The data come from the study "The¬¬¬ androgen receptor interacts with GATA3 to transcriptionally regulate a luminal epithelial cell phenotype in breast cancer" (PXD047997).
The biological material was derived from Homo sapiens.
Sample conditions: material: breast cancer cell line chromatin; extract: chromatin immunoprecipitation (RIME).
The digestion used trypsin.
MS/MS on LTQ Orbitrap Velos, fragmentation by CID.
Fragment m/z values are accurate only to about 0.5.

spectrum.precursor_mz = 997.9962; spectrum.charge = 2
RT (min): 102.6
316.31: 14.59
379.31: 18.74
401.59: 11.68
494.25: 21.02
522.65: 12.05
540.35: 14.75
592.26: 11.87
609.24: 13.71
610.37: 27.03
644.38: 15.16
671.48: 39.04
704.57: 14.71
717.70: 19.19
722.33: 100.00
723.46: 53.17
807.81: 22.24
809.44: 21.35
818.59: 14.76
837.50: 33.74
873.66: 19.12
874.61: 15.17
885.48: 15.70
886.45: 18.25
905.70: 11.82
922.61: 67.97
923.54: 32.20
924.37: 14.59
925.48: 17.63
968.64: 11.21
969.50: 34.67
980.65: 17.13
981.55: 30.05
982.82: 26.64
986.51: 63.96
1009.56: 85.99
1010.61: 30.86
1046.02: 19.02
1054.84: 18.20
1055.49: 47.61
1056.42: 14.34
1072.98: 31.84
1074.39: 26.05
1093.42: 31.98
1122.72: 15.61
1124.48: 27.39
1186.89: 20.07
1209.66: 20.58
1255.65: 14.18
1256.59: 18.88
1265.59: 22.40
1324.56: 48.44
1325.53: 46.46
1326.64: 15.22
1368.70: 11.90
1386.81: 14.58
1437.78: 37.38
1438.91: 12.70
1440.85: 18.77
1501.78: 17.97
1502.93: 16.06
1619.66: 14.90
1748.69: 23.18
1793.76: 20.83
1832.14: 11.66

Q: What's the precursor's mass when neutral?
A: 1993.978 Da = 2 × (m/z − 1.00728).

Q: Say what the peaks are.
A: 316.31: b3; 379.31: y3; 494.25: y4; 540.35: b5-H2O; 592.26: y5-NH3; 609.24: y5; 671.48: b6; 722.33: y6; 723.46: y6 iso1; 818.59: y7-NH3; 873.66: b8; 922.61: y8; 923.54: y8 iso1; 968.64: b9-H2O; 986.51: b9; 1009.56: y9; 1010.61: y9 iso1; 1055.49: b10-H2O; 1056.42: b10-H2O iso1; 1122.72: y10; 1209.66: y11; 1255.65: b12-H2O; 1324.56: y12; 1325.53: y12 iso1; 1368.70: b13-H2O; 1386.81: b13; 1437.78: y13; 1438.91: y13 iso1; 1501.78: b14; 1502.93: b14 iso1

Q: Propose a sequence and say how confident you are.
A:
#1 SIDLEIDSLSSLLDDMTK (confidence 0.99)

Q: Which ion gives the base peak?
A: That peak, m/z 722.33, is y6: the last 6 residues (LDDMTK), charge 1+.